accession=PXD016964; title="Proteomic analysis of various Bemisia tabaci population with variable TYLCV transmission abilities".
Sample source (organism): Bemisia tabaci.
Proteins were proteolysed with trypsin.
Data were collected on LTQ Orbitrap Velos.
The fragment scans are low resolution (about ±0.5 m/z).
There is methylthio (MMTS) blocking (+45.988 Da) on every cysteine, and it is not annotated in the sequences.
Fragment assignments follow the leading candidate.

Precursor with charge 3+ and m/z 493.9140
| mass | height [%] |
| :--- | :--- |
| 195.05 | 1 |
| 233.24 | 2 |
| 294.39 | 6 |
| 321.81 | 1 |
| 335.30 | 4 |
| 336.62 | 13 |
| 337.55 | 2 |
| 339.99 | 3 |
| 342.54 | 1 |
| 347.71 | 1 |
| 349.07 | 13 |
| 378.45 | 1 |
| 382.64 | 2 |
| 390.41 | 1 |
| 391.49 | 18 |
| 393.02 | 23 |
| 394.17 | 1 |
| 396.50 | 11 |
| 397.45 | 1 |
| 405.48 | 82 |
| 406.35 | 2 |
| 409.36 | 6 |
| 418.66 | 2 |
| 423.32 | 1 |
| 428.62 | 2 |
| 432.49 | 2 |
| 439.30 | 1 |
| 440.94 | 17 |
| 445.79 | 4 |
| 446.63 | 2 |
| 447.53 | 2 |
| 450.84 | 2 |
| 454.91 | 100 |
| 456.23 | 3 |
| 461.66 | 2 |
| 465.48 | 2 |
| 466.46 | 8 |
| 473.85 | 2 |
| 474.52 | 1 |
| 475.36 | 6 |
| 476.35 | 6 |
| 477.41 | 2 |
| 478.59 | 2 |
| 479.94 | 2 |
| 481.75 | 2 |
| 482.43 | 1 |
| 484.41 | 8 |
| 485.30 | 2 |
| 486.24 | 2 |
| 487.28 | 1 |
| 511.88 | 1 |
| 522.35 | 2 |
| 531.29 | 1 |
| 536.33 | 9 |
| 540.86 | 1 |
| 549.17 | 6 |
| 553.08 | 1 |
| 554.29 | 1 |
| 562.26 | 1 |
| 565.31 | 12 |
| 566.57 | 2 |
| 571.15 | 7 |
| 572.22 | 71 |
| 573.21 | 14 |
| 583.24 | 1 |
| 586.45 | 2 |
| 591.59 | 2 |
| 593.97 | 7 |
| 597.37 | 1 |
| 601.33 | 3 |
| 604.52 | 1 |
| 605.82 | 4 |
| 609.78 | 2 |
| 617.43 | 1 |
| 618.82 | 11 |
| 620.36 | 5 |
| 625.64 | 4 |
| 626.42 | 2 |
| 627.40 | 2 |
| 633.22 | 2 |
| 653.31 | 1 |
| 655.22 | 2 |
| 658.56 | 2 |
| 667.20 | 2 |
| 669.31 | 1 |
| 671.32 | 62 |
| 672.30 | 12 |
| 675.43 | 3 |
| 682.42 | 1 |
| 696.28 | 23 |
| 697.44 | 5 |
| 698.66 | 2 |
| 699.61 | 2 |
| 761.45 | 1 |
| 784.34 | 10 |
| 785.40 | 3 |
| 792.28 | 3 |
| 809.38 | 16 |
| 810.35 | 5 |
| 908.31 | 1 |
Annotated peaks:
336.62 → y5 2+
349.07 → b7 2+
393.02 → y6 2+
405.48 → b8 2+
454.91 → b9 2+
466.46 → y7 2+
536.33 → b10 2+
549.17 → b6
572.22 → y4
573.21 → y4 isotope
593.97 → b11 2+
667.20 → b12 2+
671.32 → y5
672.30 → y5 isotope
696.28 → b7
697.44 → b7 isotope
784.34 → y6
785.40 → y6 isotope
809.38 → b8
810.35 → b8 isotope
Top candidate: GHEGPAFLVYDFK (prob. 0.99)
Modified residues: none
Molecular formula: C71H98N16O19
Calculated monoisotopic mass: 1478.7194 Da
Precursor mass error: +0.5 ppm
Explained intensity: 67%
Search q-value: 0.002
Protein match: Cytochrome c oxidase subunit 4 (BEMITA_LOCUS8931, A0A9P0AEP5)
Protein positions: 29-41
Cleavage: one end was not made by the enzyme